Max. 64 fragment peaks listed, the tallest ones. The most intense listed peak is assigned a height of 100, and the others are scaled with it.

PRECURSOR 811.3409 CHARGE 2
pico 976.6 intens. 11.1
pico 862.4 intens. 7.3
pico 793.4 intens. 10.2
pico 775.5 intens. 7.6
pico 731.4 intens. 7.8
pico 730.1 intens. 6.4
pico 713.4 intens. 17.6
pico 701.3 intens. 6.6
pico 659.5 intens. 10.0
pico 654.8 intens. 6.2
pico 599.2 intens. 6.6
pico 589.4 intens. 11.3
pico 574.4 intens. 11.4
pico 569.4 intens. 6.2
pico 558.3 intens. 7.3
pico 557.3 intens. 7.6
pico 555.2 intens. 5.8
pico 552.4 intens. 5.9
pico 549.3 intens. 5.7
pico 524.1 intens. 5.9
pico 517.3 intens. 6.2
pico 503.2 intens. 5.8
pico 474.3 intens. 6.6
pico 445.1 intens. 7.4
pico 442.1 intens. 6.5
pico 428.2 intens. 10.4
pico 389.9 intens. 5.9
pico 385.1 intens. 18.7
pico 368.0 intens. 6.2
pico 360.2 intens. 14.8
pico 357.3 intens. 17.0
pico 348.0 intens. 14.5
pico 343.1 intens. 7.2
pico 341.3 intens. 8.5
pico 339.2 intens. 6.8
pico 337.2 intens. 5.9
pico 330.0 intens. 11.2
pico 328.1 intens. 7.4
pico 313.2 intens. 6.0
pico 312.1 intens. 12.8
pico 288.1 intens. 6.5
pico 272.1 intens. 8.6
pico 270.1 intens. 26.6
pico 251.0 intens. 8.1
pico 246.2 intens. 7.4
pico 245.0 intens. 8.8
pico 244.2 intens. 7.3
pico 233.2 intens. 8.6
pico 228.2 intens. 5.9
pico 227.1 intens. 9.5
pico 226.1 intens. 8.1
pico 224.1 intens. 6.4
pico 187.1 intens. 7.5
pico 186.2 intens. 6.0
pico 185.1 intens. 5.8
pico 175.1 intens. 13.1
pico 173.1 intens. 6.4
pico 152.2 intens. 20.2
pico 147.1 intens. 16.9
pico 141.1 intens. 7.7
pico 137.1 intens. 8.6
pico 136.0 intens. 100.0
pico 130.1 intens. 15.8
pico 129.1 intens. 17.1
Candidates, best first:
#1 S(ph)AEDYNSSNTLNVK [probable, 95%]
Molecular formula: C63H101N18O30P; Cleavages seen: 7 of 13; Protein: Serine/threonine-protein kinase PAK 1 (Pak1, O88643); Location: 149-162; Species: Mus musculus; Precursor neutral mass: 1620.667 Da; Residues the ladder does not order: S1-E3, D4-Y5, S8-N9, T10-L11, N12-V13
Annotated peaks: [(129.1, "y1-H2O"), (136.0, "Y immonium"), (141.1, "b2-H3PO4"), (147.1, "y1"), (270.1, "b3-H3PO4"), (343.1, "y3-NH3"), (360.2, "y3"), (368.0, "b3"), (385.1, "b4-H3PO4"), (557.3, "y5-NH3"), (574.4, "y5"), (775.5, "y7"), (862.4, "y8"), (976.6, "y9")]

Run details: The material is from Mus musculus. Which instrument? Orbitrap Fusion Lumos. Fragment tolerance: 0.5 m/z.